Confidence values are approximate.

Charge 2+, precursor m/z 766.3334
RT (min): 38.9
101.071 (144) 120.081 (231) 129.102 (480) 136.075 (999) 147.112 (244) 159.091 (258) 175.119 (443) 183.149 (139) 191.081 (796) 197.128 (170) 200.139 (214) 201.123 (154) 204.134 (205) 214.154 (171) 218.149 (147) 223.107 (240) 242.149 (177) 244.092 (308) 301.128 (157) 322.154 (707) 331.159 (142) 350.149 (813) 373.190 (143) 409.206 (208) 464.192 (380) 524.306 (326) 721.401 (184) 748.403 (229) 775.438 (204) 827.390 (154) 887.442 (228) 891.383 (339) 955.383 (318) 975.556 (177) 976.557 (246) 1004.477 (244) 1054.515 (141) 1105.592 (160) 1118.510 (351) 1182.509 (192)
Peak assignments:
- imm. Y, 136.075
- b2, 350.149
- y2, 322.154
- y1, 175.119
- b3, 464.192
- y9-CH4SO, 1118.510
- y7-CH4SO, 891.383
- y7, 955.383
- imm. W, 159.091
- y9, 1182.509
Candidate sequences:
* YWNIDLEEM[+15.9949]M[+15.9949]R (prob. 99%)
Molecular formula: C66H98N16O22S2
Calculated monoisotopic mass: 1530.6483 Da
Mass error: +2.6 ppm
Bonds covered: 5 of 10
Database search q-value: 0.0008
From protein: Small ribosomal subunit protein uS2c (rps2, P56797)
Species: Arabidopsis thaliana
Measured neutral mass: 1530.652 Da
Order not fixed by the main ion series: Y1-W2, D5-M9

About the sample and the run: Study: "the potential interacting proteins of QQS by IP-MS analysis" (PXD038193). The sample was sourced from Arabidopsis thaliana. Sample conditions: material: anthers; time: flower stage 12-15; genotype: QQS overexpression (35S:QQS-GFP); extract: anti-GFP immunoprecipitation. The peptides come from proteins digested with trypsin. The spectra come from LTQ, and fragmentation was by HCD.